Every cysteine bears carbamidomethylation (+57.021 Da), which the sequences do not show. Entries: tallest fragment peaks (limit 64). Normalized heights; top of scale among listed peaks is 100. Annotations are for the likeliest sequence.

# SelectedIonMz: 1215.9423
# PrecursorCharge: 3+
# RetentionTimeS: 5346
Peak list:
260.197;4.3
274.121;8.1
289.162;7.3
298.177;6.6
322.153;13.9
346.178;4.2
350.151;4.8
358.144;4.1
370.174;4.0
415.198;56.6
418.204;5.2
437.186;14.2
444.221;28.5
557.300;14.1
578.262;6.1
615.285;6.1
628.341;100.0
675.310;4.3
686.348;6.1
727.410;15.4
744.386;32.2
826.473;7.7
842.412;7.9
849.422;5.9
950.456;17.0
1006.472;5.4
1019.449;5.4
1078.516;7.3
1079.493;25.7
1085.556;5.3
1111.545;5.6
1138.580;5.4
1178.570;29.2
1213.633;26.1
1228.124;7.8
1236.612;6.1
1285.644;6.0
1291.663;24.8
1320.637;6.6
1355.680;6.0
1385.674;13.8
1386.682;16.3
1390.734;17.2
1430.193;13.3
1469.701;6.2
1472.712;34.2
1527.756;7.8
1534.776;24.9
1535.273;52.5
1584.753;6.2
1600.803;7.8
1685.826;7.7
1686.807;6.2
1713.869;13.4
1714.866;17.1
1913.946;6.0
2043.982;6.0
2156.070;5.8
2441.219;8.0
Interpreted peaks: y(6) at 628.341, b(3) at 415.198, y(29) 2+ isotope at 1535.273, y(14) at 1472.712, y(11) at 1213.633, y(29) 2+ at 1534.776, y(16) isotope at 1714.866, y(13) isotope at 1386.682, y(7) at 727.410, WY-CO internal at 322.153, y(13) at 1385.674, y(16) at 1713.869, y(15) at 1600.803, y(8) at 826.473, y(3) at 289.162, PLS internal at 298.177, b(4) at 578.262, y(18) at 1913.946, y(20) at 2156.070, b(8) at 1006.472, y(4) at 418.204, WY internal at 350.151, b(5) at 675.310
Candidate peptides:
  DIWYPLSMADNLALEEALKSGDCNIVVPIEGGR: 99%
Modified residues: only the fixed ones
Elemental formula: C160H253N41O52S2
Error: +5.4 ppm
Matched intensity: 54%
Cleavages seen: 16 of 32
Protein: DDHD domain-containing protein (DPMN_034193, A0A9D4M858)
Species: Dreissena polymorpha
Residues whose order the peaks leave open: D1-W3, L6-M8, A9-A13, L14-E15, E16-A17, G21-D22, C23-I25, P28-I29, G31-R33

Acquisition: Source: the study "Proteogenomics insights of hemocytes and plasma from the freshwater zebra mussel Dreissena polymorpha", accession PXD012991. Sample source (organism): Dreissena polymorpha. Peptides were generated by digestion with trypsin. Measured on Q Exactive.